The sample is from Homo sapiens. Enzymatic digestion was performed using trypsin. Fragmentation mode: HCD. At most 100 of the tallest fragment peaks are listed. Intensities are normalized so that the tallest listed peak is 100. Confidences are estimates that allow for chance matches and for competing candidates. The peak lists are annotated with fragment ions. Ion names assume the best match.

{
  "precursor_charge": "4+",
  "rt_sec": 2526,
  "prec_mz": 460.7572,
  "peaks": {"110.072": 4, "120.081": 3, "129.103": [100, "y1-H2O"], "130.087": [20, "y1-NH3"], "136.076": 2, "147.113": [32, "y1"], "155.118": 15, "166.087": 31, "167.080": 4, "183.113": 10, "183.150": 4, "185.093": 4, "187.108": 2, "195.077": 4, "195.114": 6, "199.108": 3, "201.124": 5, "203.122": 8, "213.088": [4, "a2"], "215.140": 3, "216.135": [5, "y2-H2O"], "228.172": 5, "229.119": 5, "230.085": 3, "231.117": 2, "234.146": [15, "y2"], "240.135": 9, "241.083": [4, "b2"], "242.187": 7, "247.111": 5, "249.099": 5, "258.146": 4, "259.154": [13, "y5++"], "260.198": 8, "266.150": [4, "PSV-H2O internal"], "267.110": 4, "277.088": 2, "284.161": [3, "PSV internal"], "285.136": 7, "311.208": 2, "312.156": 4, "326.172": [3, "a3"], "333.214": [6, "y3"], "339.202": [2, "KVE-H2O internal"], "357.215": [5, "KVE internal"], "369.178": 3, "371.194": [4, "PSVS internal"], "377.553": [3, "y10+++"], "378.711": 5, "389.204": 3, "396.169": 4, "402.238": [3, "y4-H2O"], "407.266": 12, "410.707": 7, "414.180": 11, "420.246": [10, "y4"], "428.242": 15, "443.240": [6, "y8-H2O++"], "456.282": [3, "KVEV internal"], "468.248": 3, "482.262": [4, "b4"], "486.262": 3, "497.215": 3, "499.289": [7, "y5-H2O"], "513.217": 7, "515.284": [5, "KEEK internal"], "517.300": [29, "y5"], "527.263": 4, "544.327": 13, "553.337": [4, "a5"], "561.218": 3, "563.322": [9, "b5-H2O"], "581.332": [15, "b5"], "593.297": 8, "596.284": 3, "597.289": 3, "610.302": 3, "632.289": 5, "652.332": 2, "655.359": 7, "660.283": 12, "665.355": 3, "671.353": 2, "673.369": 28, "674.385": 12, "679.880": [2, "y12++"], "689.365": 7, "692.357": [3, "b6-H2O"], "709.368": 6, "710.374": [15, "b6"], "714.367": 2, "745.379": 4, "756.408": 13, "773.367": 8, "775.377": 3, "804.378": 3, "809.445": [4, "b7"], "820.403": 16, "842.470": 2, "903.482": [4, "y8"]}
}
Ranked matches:
- [Gln->pyro-Glu]-QEIKVEVKEEKPSVSK - 0.99
PTMs: cyclisation to pyroglutamate on the N-terminus
Chemical formula: C81H138N20O28
Error: +0.4 ppm
Explained intensity: 45%
Protein match: Band 4.1-like protein 2 (EPB41L2, O43491)
Location: 137-152
Species: Homo sapiens
Order not shown by the fragments: Q1-E2, I3-K4, E9-K11